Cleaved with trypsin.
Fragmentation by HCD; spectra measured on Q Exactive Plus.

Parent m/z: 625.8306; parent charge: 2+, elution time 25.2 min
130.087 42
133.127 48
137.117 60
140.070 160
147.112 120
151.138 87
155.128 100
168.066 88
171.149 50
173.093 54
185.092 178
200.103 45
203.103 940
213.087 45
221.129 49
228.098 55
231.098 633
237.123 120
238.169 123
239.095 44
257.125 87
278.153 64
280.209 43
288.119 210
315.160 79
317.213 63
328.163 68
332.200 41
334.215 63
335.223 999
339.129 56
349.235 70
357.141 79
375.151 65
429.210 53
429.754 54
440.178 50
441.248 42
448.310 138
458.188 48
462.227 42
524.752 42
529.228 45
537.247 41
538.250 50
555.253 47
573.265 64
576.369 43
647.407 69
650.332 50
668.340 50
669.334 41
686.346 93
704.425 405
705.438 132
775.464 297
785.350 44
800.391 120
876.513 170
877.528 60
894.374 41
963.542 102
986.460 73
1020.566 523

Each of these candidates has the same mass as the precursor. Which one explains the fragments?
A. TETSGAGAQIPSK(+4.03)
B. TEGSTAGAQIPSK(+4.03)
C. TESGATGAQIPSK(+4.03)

TEGSTAGAQIPSK(+4.03), choice B.

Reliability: near certain, 99%
Fragment annotation:
y3	335.223
a2	203.103
b2	231.098
y11	1020.566
y7	704.425
y8	775.464
b3	288.119
internal PS	185.092
y9	876.513
y4	448.310
y2	238.169
y10	963.542
internal GAQ	257.125
y1	151.138
b4-H2O	357.141
y6	647.407
internal AGAQ	328.163
b4	375.151
y3-H2O	317.213
y9-H2O^2+	429.754
internal TA	173.093
y1-H2O	133.127
b5-H2O	458.188
b6-H2O	529.228
b2-H2O	213.087
internal AQ	200.103
b9-H2O	785.350
y5	576.369